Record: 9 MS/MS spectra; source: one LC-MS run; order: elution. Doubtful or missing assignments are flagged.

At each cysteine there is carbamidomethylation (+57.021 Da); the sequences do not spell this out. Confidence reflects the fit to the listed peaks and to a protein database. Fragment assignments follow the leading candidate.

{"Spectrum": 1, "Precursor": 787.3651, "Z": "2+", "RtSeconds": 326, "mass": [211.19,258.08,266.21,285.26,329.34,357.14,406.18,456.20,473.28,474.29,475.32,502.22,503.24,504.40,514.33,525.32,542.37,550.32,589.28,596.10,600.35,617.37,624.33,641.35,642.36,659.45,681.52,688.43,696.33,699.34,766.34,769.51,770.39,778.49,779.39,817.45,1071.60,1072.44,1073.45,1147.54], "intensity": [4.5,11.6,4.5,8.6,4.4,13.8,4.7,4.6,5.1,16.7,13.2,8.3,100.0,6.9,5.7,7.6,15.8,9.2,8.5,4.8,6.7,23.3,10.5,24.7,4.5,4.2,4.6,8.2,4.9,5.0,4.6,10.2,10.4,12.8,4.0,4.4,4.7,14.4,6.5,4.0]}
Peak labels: 502.22 (y_4); 617.37 (y_5); 817.45 (y_7); 1072.44 (b_10); 357.14 (y_3-17); 211.19 (b_2-17); 778.49 (precursor-18^2); 1073.45 (b_10+i)
Putative peptide: ARAEAQ[+0.9840]EAEDQQAR (tentative, 60%)

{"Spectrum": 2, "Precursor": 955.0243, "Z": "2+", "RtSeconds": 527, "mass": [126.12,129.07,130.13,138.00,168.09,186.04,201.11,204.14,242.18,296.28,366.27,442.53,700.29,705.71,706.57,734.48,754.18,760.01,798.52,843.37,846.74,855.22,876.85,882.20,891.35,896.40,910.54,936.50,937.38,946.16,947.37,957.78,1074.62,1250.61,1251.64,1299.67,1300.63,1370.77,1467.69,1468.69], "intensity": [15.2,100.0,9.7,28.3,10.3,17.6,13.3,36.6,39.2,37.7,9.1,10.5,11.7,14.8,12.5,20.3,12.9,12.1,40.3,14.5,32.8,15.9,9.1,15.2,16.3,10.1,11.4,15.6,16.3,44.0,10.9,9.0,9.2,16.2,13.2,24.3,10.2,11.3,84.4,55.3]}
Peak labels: 843.37 (y_7); 1299.67 (y_11); 1370.77 (y_12); 1467.69 (y_13); 734.48 (y_13^2); 798.52 (y_14^2); 855.22 (y_15^2); 201.11 (b_2); 937.38 (b_9); 846.74 (b_15^2); 882.20 (b_16^2); 129.07 (y_1-18); 896.40 (y_16-18^2); 296.28 (b_3-18); 946.16 (precursor-18^2); 1300.63 (y_11+i); 1468.69 (y_13+i)
Putative peptide: VTIKPAPETEKRPQ[+0.9840]DAK (fairly confident, 90%)
Formula: C83H141N23O28
Share of listed intensity explained: 61%
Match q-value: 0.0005

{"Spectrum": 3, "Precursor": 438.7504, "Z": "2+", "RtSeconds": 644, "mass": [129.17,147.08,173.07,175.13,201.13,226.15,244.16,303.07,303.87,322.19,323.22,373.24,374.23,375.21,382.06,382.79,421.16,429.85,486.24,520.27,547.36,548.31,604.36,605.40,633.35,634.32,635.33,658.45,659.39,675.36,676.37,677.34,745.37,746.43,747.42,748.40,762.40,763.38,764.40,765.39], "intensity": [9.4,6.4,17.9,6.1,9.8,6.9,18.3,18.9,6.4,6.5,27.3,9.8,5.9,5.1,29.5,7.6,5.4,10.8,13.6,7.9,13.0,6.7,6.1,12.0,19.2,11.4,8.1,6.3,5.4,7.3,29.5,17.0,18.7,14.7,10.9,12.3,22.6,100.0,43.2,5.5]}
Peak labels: 147.08 (y_1); 244.16 (y_2); 547.36 (y_4); 676.37 (y_5); 763.38 (y_6); 201.13 (b_2); 486.24 (b_4); 633.35 (b_5); 129.17 (y_1-18); 226.15 (y_2-18); 373.24 (y_3-18); 658.45 (y_5-18); 745.37 (y_6-18); 173.07 (a_2); 429.85 (precursor-18^2); 677.34 (y_5+i); 764.40 (y_6+i)
Putative peptide: LSQ[+0.9840]RFPK (fairly confident, 85%)
Formula: C40H65N11O11
Share of listed intensity explained: 58%

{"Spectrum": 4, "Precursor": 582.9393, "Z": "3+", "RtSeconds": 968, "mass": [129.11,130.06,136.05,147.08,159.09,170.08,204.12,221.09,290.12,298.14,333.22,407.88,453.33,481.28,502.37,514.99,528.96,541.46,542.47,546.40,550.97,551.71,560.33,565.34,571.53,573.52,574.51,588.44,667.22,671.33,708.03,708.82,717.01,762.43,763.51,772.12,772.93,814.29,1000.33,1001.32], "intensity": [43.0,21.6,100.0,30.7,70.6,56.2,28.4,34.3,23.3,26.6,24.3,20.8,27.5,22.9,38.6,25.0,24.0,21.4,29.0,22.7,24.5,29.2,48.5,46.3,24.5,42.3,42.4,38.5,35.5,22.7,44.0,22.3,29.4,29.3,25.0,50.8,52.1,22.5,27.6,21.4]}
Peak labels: 546.40 (y_4); 762.43 (y_6); 502.37 (y_8^2); 588.44 (y_10^2); 717.01 (y_12^2); 298.14 (b_2-17); 550.97 (b_9^2 or y_9-18^2); 159.09 (imm(W))
Putative peptide: WQQQ[+0.9840]GDLQDTKENR (doubtful, 25%); WQQ[+0.9840]QGDLQDTKENR (doubtful, 20%); WQQQGDLQ[+0.9840]DTKENR (doubtful, 15%); WQQQGDLQDTKEN[+0.9840]R (doubtful, 10%)

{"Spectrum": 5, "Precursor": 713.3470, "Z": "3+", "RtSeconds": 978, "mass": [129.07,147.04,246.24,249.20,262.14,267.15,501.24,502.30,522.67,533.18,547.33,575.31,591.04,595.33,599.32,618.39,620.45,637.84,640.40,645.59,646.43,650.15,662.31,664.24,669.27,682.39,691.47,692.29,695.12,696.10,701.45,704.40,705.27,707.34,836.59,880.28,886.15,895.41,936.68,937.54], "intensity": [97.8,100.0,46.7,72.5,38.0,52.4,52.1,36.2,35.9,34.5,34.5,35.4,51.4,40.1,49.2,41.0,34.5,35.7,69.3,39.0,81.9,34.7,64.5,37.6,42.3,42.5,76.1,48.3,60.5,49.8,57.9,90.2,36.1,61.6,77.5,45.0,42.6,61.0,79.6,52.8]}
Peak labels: 147.04 (y_1); 246.24 (y_2); 836.59 (y_15^2); 886.15 (y_16^2); 936.68 (y_17^2); 267.15 (b_2); 669.27 (b_6); 650.15 (b_12^2); 129.07 (y_1-18); 591.04 (y_5 or y_16^3); 707.34 (precursor-18^3)
Putative peptide: Q[+0.9840]HTVTTTTKGENFTETDVK (confident, 99%)
Formula: C90H144N24O36
Share of listed intensity explained: 32%
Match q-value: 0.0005

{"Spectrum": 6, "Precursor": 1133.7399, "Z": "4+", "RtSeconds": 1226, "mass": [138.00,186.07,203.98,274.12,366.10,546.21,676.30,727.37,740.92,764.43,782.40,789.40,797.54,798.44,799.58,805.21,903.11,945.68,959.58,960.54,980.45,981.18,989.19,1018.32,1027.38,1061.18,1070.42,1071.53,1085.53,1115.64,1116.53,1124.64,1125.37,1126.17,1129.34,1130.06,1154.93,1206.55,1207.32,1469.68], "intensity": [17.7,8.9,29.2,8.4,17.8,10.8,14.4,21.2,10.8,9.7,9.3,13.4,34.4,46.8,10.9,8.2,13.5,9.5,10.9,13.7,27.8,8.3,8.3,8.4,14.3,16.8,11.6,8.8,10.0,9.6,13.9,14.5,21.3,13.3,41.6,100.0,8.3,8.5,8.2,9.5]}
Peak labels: 546.21 (y_4); 1070.42 (y_9); 1206.55 (y_21^2); 1469.68 (y_26^2); 980.45 (b_9); 676.30 (b_12^2); 797.54 (b_14^2); 1154.93 (b_31^3); 1061.18 (b_19^2 or y_28^3); 1129.34 (precursor-18^4); 1071.53 (y_9+i)
Putative peptide: HSQGLRDQ[+0.9840]GNQEQDPNISN[+0.9840]GEEEEEKEPGEVGTHNDNQER (doubtful, 10%); HSQ[+0.9840]GLRDQGNQEQDPNISN[+0.9840]GEEEEEKEPGEVGTHNDNQER (doubtful, 10%); HSQGLRDQ[+0.9840]GNQEQ[+0.9840]DPNISNGEEEEEKEPGEVGTHNDNQER (doubtful, 5%); HSQ[+0.9840]GLRDQGNQEQ[+0.9840]DPNISNGEEEEEKEPGEVGTHNDNQER (doubtful, 5%)

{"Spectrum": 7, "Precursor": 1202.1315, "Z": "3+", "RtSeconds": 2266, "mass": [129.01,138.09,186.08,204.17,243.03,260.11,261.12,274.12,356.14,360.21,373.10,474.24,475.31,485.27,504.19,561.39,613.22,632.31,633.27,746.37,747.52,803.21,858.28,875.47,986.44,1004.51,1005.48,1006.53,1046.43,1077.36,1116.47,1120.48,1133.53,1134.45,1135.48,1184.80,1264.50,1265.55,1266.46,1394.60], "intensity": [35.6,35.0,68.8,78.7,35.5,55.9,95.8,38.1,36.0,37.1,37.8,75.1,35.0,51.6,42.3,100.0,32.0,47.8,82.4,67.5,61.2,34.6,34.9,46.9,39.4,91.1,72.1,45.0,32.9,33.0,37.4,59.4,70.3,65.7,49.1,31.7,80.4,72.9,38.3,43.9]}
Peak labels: 261.12 (y_2); 360.21 (y_3); 474.24 (y_4); 561.39 (y_5); 632.31 (y_6); 746.37 (y_7); 875.47 (y_8); 1004.51 (y_9); 1133.53 (y_10); 1264.50 (y_11); 1077.36 (y_19^2); 260.11 (b_2); 504.19 (b_4); 633.27 (b_5); 1005.48 (y_9+i); 1265.55 (y_11+i)
Putative peptide: MQEDEFDQGNQEQEDN[+0.9840]SNAEMEEENASNVNK isolated at M+1 (doubtful, 10%); MQEDEFDQGNQEQ[+0.9840]EDN[+0.9840]SNAEMEEENASNVNK (doubtful, 10%); MQEDEFDQGNQEQ[+0.9840]EDNSN[+0.9840]AEMEEENASNVNK (doubtful, 10%); MQEDEFDQGNQEQEDN[+0.9840]SN[+0.9840]AEMEEENASNVNK (doubtful, 10%)

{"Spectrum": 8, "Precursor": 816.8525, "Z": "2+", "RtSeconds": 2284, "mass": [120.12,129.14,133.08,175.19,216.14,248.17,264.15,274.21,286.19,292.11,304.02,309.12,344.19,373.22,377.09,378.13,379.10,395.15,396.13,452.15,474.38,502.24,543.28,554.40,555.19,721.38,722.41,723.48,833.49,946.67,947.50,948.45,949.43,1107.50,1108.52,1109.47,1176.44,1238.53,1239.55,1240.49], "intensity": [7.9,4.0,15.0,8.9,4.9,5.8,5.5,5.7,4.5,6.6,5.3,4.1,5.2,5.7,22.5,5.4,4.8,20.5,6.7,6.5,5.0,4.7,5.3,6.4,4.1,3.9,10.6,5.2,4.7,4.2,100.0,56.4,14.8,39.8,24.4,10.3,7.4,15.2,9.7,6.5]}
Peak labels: 175.19 (y_1); 274.21 (y_2); 373.22 (y_3); 502.24 (y_4); 722.41 (y_6); 947.50 (y_8); 474.38 (y_8^2); 1107.50 (y_9); 554.40 (y_9^2); 1238.53 (y_10); 395.15 (b_3); 833.49 (y_7-17); 377.09 (b_3-18); 396.13 (b_3+i); 723.48 (y_6+i); 948.45 (y_8+i); 1108.52 (y_9+i); 1239.55 (y_10+i)
Putative peptide: FSCMCPQGYQ[+0.9840]VVR (fairly confident, 95%)
Formula: C69H105N19O21S3
Share of listed intensity explained: 71%
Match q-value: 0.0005

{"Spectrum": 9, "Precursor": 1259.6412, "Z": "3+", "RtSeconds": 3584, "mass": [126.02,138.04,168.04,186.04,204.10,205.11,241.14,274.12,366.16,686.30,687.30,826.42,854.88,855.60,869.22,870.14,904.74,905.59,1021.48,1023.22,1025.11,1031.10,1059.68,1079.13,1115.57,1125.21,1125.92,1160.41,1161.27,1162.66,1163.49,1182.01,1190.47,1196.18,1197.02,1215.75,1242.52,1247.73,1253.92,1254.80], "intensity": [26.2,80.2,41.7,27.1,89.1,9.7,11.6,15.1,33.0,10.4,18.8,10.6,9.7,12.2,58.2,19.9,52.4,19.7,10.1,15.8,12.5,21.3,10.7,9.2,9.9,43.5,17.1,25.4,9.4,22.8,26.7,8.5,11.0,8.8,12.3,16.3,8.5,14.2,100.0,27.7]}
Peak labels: -
Putative peptide: no confident match

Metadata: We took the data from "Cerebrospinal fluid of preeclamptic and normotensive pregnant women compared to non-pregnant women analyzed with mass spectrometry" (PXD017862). This one is from Homo sapiens. Recorded for this sample: material: cerebrospinal fluid; clinical group: non-pregnant. Proteolysis: trypsin. The measurements used Orbitrap Fusion Lumos as the mass spectrometer and HCD for fragmentation. MS2 resolution: low (0.5 m/z tolerance).